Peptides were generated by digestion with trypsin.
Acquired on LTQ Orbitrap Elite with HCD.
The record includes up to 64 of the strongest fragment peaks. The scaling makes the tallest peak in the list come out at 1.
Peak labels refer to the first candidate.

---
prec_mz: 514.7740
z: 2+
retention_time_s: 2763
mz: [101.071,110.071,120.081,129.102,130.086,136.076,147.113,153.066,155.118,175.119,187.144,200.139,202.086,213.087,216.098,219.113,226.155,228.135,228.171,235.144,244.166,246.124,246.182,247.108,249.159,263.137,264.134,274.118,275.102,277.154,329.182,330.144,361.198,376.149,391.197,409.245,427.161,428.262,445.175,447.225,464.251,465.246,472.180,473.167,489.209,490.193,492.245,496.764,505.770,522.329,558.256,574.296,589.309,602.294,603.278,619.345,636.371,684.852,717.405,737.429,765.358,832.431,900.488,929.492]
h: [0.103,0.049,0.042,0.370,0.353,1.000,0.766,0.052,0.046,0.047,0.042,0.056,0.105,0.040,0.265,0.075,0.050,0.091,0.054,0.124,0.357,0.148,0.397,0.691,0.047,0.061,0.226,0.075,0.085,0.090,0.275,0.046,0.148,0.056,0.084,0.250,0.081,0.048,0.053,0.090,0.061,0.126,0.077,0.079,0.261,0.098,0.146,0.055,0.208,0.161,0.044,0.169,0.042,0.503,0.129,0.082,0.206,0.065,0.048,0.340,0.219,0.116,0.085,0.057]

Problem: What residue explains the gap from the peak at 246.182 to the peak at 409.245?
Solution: Between the peaks lies a gap of 163.063, matching tyrosine (Y), for which the residue mass is 163.063.

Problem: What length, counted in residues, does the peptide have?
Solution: 8 residues.

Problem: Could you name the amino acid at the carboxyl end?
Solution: Residue: lysine (K).

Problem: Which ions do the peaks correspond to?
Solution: 147.113 [y1]; 246.182 [y2]; 409.245 [y3]; 522.329 [y4]; 636.371 [y5]; 900.488 [y7]; 129.102 [y1-18]; 130.086 [y1-17]; 228.171 [y2-18]; 619.345 [y5-17]; 274.118 [b2-18]; 275.102 [b2-17]; 376.149 [b3-17]; 489.209 [b4-18]; 490.193 [b4-17]; 602.294 [b5-18]; 603.278 [b5-17]; 765.358 [b6-18]; 101.071 [a1]; 264.134 [a2]; 505.770 [precursor-18^2]; 200.139 [int(NL-28)]; 216.098 [int(TN)]; 228.135 [int(NL)]; 235.144 [int(YV-28)]; 249.159 [int(LY-28)]; 263.137 [int(YV)]; 277.154 [int(LY)]; 329.182 [int(TNL)]; 391.197 [int(NLY)]; 492.245 [int(YTNL)]; 136.076 [imm Y]

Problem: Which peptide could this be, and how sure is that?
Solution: QYTNLYVK [secure]

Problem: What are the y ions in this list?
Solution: y1, y2, y3, y4, y5 and y7.